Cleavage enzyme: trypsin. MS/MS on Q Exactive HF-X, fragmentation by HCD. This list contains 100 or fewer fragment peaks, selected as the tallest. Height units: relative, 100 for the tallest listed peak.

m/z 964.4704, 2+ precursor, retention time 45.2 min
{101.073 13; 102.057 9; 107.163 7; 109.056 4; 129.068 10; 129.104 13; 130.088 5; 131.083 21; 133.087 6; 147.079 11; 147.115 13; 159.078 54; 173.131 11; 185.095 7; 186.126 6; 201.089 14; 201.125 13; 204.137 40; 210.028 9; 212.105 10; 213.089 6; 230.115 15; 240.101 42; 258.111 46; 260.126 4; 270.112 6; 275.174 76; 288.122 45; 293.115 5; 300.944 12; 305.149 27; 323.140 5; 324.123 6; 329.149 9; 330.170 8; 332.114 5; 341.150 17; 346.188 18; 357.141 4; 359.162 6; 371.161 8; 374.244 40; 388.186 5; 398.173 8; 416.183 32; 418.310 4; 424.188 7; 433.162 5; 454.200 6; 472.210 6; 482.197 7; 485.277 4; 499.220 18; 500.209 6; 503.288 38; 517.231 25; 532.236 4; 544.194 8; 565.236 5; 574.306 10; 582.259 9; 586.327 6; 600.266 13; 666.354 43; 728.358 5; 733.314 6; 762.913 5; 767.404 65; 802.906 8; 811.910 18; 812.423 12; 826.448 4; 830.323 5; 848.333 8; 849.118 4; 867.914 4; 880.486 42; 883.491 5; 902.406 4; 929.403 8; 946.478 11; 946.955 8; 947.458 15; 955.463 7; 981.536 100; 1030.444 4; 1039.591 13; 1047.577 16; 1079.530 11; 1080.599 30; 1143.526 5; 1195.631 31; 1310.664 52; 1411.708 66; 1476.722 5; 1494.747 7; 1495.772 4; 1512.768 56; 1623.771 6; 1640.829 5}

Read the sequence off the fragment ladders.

Precursor at m/z 964.4704 and 2+, hence neutral mass 1926.926 Da.

y ions: C-terminus first, starting mass water plus a proton (19.018):
y1 147.115: +128.097 = K
y2 204.137: +57.022 = G
y3 275.174: +71.037 = A
y4 374.244: +99.070 = V
y5 503.288: +129.044 = E
y6 666.354: +163.066 = Y
y7 767.404: +101.050 = T
y8 880.486: +113.082 = L/I
y9 981.536: +101.050 = T
y10 1080.599: +99.063 = V
y11 1195.631: +115.032 = D
y12 1310.664: +115.033 = D
y13 1411.708: +101.044 = T
y14 1512.768: +101.060 = T
y15 1640.829: +128.061 = Q
Going from the last y ion to the whole peptide (MH+): 287.10 = an unresolved gap

b ladder, read from the N-terminal end, beginning with a proton (1.007):
b2 159.078: +158.071 = tentatively A + S, or G + T, order unknown
b3 288.122: +129.044 = E
b4 416.183: +128.061 = Q
b5 517.231: +101.048 = T
b7 733.314: +216.083 = tentatively C + L/I, or D + T, or E + S, order unknown
b8 848.333: +115.019 = D

Together the steps give (158.071 Da)EQTTDDVTLTYEVAGK, with each open stretch written as its mass. L stands for leucine or isoleucine, which have the same mass.

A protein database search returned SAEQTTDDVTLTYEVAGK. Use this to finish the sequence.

SA accounts for the 158.071 gap (calc. 158.069).
Total: 1926.906 Da calculated, 1926.926 Da from the precursor.

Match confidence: firm, 99%
Peak labels:
ion	m/z
Imm-Q	101.073
Imm-E	102.057
internal AG	129.068
y1-18	129.104
y1-17	130.088
a2	131.083
y1	147.115
b2	159.078
internal VT-28	173.131
y2-18	186.126
internal AE	201.089
internal VT	201.125
y2	204.137
internal QT-18	212.105
internal QT	230.115
internal EQ-18	240.101
internal EQ	258.111
a3	260.126
b3-18	270.112
y3	275.174
b3	288.122
internal YE	293.115
internal AEQ	329.149
internal TDD	332.114
internal EQT-18	341.150
internal EQT	359.162
y4	374.244
a4	388.186
b4-18	398.173
b4	416.183
internal TTDD	433.162
y5-18	485.277
b5-18	499.220
b5-17	500.209
y5	503.288
b5	517.231
b6-18	600.266
y6	666.354
b7	733.314
y7	767.404
y15-18^2+	811.910
b8-18	830.323
b8	848.333
y8	880.486
b9-18	929.403
parent-18^2+	955.463
y9	981.536
b10-18	1030.444
y10	1080.599
b11-18	1143.526
y11	1195.631
y12	1310.664
y13	1411.708
y14-18	1494.747
y14	1512.768
y15	1640.829